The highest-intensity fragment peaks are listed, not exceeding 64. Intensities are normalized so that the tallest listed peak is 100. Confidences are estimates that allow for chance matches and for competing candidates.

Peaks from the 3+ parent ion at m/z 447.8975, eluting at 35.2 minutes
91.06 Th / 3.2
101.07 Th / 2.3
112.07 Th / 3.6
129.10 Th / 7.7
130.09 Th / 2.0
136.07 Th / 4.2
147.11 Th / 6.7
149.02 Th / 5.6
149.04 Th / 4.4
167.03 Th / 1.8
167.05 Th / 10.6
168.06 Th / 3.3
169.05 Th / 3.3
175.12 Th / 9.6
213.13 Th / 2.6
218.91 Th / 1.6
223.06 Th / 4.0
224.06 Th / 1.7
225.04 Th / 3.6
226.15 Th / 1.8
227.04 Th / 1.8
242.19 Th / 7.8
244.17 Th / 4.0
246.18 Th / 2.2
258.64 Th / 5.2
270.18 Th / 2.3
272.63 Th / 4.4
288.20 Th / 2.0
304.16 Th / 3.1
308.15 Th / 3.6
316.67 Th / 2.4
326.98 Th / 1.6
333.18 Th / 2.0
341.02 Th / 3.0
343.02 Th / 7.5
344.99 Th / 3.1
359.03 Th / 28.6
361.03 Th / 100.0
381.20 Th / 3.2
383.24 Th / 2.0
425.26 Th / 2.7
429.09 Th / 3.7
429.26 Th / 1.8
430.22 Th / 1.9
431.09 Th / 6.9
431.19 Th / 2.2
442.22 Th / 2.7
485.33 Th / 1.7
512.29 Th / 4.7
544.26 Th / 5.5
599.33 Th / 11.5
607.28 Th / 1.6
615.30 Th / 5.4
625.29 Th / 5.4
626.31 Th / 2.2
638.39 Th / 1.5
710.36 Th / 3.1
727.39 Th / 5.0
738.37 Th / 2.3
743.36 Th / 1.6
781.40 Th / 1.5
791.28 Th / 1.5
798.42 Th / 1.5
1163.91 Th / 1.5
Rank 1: RHSYAQSSHIR
Confidence: confident
Other contenders: n/a
Calculated monoisotopic mass: 1340.6698 Da; Explained intensity: 22%; Cleavages seen: 8 of 10; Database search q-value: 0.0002; Observed mass: 1340.671 Da; Residues whose order the peaks leave open: R1-S3
Assignments: {"Imm-Q": 101.07, "Imm-Y": 136.07, "y1": 175.12, "y3++": 213.13, "b4++": 272.63, "y2": 288.20, "b5++": 308.15, "b3": 381.20, "y3": 425.26, "parent-NH3+++": 442.22, "y4": 512.29, "b4": 544.26, "y5": 599.33, "b5": 615.30, "y6-NH3": 710.36, "y6": 727.39, "b6": 743.36, "y7-NH3": 781.40, "y7": 798.42}

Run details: Sample details: organism: Saccharomyces cerevisiae. The proteins were cleaved with trypsin. The data were collected using HCD fragmentation.